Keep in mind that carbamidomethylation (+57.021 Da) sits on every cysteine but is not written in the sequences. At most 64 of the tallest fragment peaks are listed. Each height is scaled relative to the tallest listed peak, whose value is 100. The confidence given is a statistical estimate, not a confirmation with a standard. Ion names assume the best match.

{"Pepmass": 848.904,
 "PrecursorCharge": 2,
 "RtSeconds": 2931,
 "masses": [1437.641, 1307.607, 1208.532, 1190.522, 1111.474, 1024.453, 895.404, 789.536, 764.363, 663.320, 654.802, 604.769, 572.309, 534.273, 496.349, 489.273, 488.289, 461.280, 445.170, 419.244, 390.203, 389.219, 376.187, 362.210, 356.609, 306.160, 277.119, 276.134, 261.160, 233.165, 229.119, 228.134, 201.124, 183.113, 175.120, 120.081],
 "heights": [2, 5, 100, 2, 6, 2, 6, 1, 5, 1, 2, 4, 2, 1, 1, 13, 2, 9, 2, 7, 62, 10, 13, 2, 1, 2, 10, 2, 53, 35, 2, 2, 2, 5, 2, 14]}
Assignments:
y1 +R: 175.120
y2 +M: 306.160
y3 +I: 419.244
y4 +D: 534.273
y5 +E: 663.320
y6 +T: 764.363
y7 +M: 895.404
y8 +E: 1024.453
y9 +S: 1111.474
y10 +P: 1208.532
y10 2+: 604.769
y11 +V: 1307.607
b2 +IF: 261.160
b3 +Q(deam): 390.203
b4 +V: 489.273
y10-H2O: 1190.522
a2: 233.165
a3: 362.210
a4: 461.280
internal Q(deam)V-CO: 201.124
internal Q(deam)V: 229.119
internal FQ(deam): 277.119
internal FQ(deam)V: 376.187
imm. F: 120.081
Best match: IFQ(deam)VPSEMTEDIMR
Probability: 0.99
Calculated mass: 1695.7848 Da
Share of listed intensity explained: 92%
Bond coverage: 12 of 13
Protein: Spermatogenesis-associated protein 19, mitochondrial (SPATA19, Q7Z5L4)
Neutral mass: 1695.793 Da
Order not shown by the fragments: I1-F2

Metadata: The sample was sourced from Homo sapiens. Digest: trypsin. Precursors were fragmented using HCD.